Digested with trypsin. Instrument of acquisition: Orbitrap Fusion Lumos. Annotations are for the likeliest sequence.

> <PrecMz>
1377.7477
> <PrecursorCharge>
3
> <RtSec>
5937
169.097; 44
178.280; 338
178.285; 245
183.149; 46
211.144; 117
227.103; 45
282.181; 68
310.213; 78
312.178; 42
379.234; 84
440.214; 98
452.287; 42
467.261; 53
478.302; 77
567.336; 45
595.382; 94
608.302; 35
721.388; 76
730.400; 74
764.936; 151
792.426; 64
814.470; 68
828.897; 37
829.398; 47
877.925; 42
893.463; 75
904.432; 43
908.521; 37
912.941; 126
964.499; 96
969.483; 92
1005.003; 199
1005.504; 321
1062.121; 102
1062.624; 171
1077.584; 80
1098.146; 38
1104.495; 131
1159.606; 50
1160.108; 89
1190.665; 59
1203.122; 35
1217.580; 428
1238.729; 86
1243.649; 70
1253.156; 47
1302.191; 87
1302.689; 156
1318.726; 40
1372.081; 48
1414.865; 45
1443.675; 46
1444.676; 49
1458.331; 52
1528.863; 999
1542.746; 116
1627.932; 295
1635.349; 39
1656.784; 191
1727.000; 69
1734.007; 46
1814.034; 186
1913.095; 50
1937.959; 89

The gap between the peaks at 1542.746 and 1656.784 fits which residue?
Peak-to-peak difference 114.038; matches asparagine (N), residue mass 114.043.

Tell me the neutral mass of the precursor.
The neutral mass is 4130.221 Da, from (m/z − 1.00728) × 3.

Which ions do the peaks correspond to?
internal-PA = 169.097; internal-LP-28 = 183.149; internal-LP = 211.144; internal-PE = 227.103; internal-PAL = 282.181; internal-VLP = 310.213; y2 = 312.178; internal-PEVN = 440.214; internal-PLQL = 452.287; y5 = 567.336; internal-PLVSVV = 595.382; internal-PEVNPA = 608.302; y6 = 730.400; y13^2 = 764.936; y14^2 = 814.470; b15^2 = 828.897; b15^2 iso1 = 829.398; y7 = 893.463; b17-17^2 = 904.432; b17^2 = 912.941; y8 = 964.499; b18^2 = 969.483; b19^2 = 1005.003; b19^2 iso1 = 1005.504; y19^2 = 1062.121; y19^2 iso1 = 1062.624; y9 = 1077.584; b10 = 1104.495; b22^2 = 1159.606; b22^2 iso1 = 1160.108; y10 = 1190.665; b23^2 = 1203.122; b11 = 1217.580; b24-18^2 = 1243.649; b25^2 = 1302.191; b25^2 iso1 = 1302.689; y11 = 1318.726; precursor-17^3 = 1372.081; b13 = 1443.675; b13 iso1 = 1444.676; y13 = 1528.863; b14 = 1542.746; y14 = 1627.932; b15 = 1656.784; y15 = 1727.000; y16 = 1814.034; y17 = 1913.095; b18 = 1937.959

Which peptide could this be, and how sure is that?
GLDDADDRFVLPEVNPALAPLVSVVPLQLIAYYAALHR
Chance of being right: 99%

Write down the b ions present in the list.
b10, b11, b13, b14, b15, b17, b18, b19, b22, b23 and b25.

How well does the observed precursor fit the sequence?
Theory gives m/z 1377.7474; the error is then +0.2 ppm.